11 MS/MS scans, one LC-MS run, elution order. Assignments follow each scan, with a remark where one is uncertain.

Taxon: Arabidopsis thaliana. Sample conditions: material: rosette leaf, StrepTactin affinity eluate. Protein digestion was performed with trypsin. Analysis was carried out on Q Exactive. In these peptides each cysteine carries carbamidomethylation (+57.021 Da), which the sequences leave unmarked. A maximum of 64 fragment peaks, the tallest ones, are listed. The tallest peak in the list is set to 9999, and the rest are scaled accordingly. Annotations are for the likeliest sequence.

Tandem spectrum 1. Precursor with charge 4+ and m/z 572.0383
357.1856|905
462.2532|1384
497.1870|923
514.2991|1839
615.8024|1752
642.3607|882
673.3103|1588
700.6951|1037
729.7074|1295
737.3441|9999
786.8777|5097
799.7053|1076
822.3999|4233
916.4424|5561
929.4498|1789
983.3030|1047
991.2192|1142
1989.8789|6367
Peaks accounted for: y7 916.4424, y10^2 615.8024, y11^2 673.3103, y13^2 737.3441, y14^2 786.8777, y15^2 822.3999
Putative peptide: SEVLNVAVGADGEKPKEEEER
Estimated confidence: 90%
Chemical formula: C95H157N27O38
Order taken from the database: S1-V6, G9-A10, G12-K14, P15-R21

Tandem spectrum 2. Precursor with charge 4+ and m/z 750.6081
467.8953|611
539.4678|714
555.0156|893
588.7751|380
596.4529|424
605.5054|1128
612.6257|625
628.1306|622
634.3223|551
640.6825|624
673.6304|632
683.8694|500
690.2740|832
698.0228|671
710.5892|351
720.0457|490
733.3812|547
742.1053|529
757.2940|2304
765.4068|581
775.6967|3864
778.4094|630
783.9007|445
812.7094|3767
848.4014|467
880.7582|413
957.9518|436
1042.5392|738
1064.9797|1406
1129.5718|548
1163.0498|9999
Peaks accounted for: y6 634.3223, y7 733.3812, y8 848.4014, y19^2 1064.9797, y21^2 1163.0498, y21^3 775.6967
Putative peptide: SSSVSVQPVSEDAKEDYQSKDVSGDSIR
Estimated confidence: 60%

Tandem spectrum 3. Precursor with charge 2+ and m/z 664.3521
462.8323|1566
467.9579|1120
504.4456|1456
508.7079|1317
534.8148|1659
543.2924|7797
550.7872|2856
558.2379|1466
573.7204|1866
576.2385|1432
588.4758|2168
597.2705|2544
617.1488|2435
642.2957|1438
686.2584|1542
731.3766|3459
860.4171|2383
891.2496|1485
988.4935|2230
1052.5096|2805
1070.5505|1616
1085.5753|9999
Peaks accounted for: y6 731.3766, y7 860.4171, y8 988.4935, y9 1085.5753, y9^2 543.2924
Putative peptide: [Acetyl]-SIPKEPEQVMK
Estimated confidence: 90%
Chemical formula: C58H98N14O19S
Order taken from the database: S1-I2, P6-K11

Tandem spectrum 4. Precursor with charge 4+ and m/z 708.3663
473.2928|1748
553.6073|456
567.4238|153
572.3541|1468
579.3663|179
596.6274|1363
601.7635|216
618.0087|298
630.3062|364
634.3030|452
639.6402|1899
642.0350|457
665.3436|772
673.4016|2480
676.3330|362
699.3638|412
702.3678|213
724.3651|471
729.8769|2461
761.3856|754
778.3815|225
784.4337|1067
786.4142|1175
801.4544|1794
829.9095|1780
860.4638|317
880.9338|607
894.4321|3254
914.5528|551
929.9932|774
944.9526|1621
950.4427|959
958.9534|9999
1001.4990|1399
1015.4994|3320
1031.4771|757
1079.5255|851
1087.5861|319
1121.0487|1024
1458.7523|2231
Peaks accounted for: y5 572.3541, y6 673.4016, y7 801.4544, y8 914.5528, b12^2 724.3651, b14^2 829.9095, b14^3 553.6073, b15^2 894.4321, b15^3 596.6274, b16^2 958.9534, b16^3 639.6402, b17^2 1015.4994, b18^2 1079.5255, y7-NH3 784.4337, b16-NH3^2 950.4427, b19-H2O^2 1121.0487
Putative peptide: [Gln->pyro-Glu]-QNHTYRPNRPLSPNEELQTVGQIR
Estimated confidence: 90%
Chemical formula: C121H192N40O39
Order taken from the database: Q1-S12, P13-N14, V20-R24

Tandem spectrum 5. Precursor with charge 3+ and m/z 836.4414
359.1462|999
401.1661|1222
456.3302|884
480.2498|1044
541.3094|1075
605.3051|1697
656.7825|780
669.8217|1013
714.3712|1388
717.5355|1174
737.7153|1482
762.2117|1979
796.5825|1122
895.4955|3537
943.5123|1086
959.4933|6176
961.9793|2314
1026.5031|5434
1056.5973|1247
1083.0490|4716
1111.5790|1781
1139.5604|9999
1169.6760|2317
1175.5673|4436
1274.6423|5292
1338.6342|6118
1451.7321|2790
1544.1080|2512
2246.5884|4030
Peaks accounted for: y5 605.3051, y8 959.4933, y8^2 480.2498, y10 1175.5673, y11 1338.6342, y11^2 669.8217, y12 1451.7321, y17^2 961.9793, y18^2 1026.5031, y19^2 1083.0490, b9 943.5123, b10 1056.5973, b11 1169.6760, y5-CH4SO 541.3094, y8-CH4SO 895.4955, y10-CH4SO 1111.5790, y11-CH4SO 1274.6423
Putative peptide: TKLIETGEAIIYSEPEKPVM[Oxidation]SR
Estimated confidence: 90%
Chemical formula: C110H183N27O37S
Order taken from the database: T1-L3, T6-A9, S13-E14, P15-K17, P18-R22

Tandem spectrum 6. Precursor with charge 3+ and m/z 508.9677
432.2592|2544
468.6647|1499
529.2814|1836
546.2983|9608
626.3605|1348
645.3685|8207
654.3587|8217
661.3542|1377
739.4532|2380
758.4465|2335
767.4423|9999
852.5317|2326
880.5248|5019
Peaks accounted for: y4 432.2592, y5 546.2983, y6 645.3685, y7 758.4465, b6 654.3587, b7 767.4423, b8 880.5248, a6 626.3605, a8 852.5317
Putative peptide: TRPLGELLVNSLGR
Estimated confidence: 90%
Chemical formula: C66H117N21O20
Order taken from the database: T1-E6, S11-R14

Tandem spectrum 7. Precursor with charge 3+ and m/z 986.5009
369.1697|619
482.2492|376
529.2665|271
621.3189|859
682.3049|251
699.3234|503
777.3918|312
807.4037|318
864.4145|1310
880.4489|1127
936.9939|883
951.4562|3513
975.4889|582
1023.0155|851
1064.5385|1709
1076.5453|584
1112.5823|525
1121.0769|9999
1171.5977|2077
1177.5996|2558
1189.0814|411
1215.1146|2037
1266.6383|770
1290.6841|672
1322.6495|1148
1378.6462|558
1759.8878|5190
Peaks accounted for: y9 975.4889, y10 1076.5453, y11 1177.5996, y12 1290.6841, y16 1759.8878, y16^2 880.4489, y17^2 936.9939, y19^2 1023.0155, y21^2 1121.0769, y22^2 1171.5977, y23^2 1215.1146, y25^2 1322.6495, b5 529.2665, y21-NH3^2 1112.5823, y26-NH3^2 1378.6462, b7-H2O 699.3234
Putative peptide: ALENTSTPVGDLPEDKLTTGQGLMQVDK
Estimated confidence: 90%
Chemical formula: C125H209N33O47S
Order taken from the database: A1-E3, N4-T5, P8-V9, G10-D11, P13-K16, G20-K28

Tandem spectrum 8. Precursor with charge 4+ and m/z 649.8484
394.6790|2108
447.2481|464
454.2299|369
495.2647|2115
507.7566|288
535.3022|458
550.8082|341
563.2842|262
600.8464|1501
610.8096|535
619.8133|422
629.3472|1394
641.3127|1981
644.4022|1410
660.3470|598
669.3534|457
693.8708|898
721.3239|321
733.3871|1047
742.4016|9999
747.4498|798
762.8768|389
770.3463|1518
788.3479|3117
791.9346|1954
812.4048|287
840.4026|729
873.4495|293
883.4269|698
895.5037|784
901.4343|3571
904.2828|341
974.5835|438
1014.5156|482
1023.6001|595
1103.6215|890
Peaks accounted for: y6 644.4022, y8 895.5037, y9 1023.6001, y11^2 629.3472, y12^2 693.8708, y13^2 742.4016, y13^3 495.2647, y14^2 791.9346, b6 641.3127, b7 788.3479, b8 901.4343, b9 1014.5156, y13-H2O^2 733.3871, b7-H2O 770.3463, b8-H2O 883.4269
Putative peptide: TPEEALM[Oxidation]ILVPEAYKNHPTLSVK
Estimated confidence: 90%
Chemical formula: C117H190N28O36S
Order taken from the database: T1-L6, A13-Y14, N16-H17, P18-K23

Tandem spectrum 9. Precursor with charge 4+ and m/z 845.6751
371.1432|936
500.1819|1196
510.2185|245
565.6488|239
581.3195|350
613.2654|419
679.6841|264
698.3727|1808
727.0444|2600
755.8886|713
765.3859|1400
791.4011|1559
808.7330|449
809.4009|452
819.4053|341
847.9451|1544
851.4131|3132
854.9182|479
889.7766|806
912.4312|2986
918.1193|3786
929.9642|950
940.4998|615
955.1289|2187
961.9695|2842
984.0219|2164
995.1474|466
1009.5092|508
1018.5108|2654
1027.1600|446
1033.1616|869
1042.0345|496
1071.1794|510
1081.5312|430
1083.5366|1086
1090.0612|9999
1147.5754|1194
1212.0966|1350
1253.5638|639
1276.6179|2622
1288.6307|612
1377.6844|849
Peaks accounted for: y9^2 581.3195, y11^2 698.3727, y12^2 755.8886, y13^2 791.4011, y14^2 847.9451, y16^2 940.4998, y17^2 984.0219, y19^2 1090.0612, y19^3 727.0444, y20^2 1147.5754, y20^3 765.3859, y21^2 1212.0966, y22^2 1276.6179, y22^3 851.4131, y24^3 918.1193
Putative peptide: VALDTQSLEEDPDSGKLADFSPLTNYRIER
Estimated confidence: 90%
Chemical formula: C146H231N39O53
Order taken from the database: V1-Q6, S7-L8, P12-D13, G15-K16, F20-S21, P22-R30

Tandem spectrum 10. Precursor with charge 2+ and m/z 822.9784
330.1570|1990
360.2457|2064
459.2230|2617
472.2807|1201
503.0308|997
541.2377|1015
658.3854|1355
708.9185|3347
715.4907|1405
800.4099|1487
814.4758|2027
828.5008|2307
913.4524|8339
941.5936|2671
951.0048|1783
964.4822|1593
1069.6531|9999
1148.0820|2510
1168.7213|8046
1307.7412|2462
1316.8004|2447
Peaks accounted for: y7 828.5008, y8 941.5936, y9 1069.6531, y10 1168.7213, y11^2 658.3854, y12^2 708.9185, b4-H2O 459.2230, b7-NH3 800.4099, precursor-NH3^2 814.4758
Putative peptide: DLTFVQLNQLIGRK
Estimated confidence: 90%
Chemical formula: C74H125N21O21
Order taken from the database: D1-L2, N8-K14

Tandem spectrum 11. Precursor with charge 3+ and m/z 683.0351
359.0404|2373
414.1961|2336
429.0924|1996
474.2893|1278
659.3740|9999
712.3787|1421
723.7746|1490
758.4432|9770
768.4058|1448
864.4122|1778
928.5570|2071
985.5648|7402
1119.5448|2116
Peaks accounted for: y4 474.2893, y6 659.3740, y7 758.4432, y9 928.5570, y10 985.5648, b8 768.4058, b11 1119.5448, int. VGQE 414.1961
Putative peptide: AVLNPMAAM[Oxidation]FGGIVGQEVVK
Estimated confidence: 75%
Other candidates: AVLNPM[Oxidation]AAMFGGIVGQEVVK 15%